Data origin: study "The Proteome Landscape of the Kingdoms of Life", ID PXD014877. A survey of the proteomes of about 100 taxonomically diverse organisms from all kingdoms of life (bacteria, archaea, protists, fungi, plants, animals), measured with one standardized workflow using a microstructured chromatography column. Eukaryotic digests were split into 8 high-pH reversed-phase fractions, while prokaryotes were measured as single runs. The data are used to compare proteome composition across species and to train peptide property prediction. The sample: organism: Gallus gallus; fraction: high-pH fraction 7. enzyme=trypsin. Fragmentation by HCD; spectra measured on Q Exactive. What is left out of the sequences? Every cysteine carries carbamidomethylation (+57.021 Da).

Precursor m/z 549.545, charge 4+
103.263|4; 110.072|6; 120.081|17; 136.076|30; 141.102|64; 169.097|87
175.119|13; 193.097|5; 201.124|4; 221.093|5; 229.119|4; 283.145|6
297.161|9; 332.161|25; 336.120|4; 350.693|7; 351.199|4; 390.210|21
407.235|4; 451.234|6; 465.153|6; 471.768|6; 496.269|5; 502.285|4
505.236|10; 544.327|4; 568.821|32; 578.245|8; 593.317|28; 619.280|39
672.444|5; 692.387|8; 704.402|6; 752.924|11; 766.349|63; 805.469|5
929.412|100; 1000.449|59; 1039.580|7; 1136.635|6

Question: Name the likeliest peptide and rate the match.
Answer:
1) LDGYELPGTLPPHLVPPSHR, 0.99

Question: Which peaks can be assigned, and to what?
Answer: {"110.072": "immonium H", "136.076": "immonium Y", "175.119": "y1", "201.124": "a2", "229.119": "b2", "297.161": "y5++", "336.120": "int DGY", "471.768": "y8++", "496.269": "y4", "502.285": "y14+++", "544.327": "int PPHLV", "568.821": "y10++", "578.245": "b5", "593.317": "y5", "692.387": "y6", "704.402": "y13++", "752.924": "y14++", "805.469": "y7", "1039.580": "y9", "1136.635": "y10"}

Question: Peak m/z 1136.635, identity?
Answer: The ion observed at m/z 1136.635 is y10. It represents the last 10 residues (PPHLVPPSHR), charge 1+.

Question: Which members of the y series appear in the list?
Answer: y1, y4, y5, y6, y7, y8, y9, y10, y13 and y14.

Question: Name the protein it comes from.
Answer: EH domain containing 4 (EHD4, F1NV47, Gallus gallus), residues 516 to 535.

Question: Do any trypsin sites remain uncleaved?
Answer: None present.